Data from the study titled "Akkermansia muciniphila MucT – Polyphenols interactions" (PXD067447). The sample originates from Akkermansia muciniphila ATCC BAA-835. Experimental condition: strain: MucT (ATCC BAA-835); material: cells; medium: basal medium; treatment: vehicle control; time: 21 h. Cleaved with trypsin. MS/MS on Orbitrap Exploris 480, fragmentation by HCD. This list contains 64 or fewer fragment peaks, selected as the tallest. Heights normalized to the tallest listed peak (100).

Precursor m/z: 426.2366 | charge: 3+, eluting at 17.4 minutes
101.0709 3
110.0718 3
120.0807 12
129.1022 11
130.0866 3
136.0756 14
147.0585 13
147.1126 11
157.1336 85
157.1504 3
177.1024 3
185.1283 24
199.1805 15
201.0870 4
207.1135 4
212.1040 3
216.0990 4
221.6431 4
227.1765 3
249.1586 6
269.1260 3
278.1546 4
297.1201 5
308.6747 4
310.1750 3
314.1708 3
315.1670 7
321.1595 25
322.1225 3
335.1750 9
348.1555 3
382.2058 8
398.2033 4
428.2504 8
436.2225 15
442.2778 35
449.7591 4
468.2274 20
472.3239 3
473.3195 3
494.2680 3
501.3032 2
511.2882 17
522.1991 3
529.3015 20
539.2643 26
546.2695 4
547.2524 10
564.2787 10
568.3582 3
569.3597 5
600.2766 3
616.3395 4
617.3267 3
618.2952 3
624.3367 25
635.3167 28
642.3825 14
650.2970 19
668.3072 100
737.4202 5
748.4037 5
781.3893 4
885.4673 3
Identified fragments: y(1) = 147.1126 | y(2) = 278.1546 | y(3) = 335.1750 | y(4) = 436.2225 | y(5) = 564.2787 | y(6) = 635.3167 | y(7) = 748.4037 | b(3) = 315.1670 | b(4) = 428.2504 | b(5) = 529.3015 | b(6) = 642.3825 | y(1)-18 = 129.1022 | y(1)-17 = 130.0866 | y(5)-18 = 546.2695 | y(5)-17 = 547.2524 | y(6)-17 = 618.2952 | b(5)-18 = 511.2882 | a(5) = 501.3032 | imm. Q = 101.0709
Plausible peptides:
  KGELTLAQTGMK, probability 99%
PTMs: none | Calculated mass: 1275.6857 Da | Error: +1.8 ppm | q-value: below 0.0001 | From protein: Phenylalanine--tRNA ligase alpha subunit (pheS, B2UP39) | Residues: 36-47 | Measured neutral mass: 1275.688 Da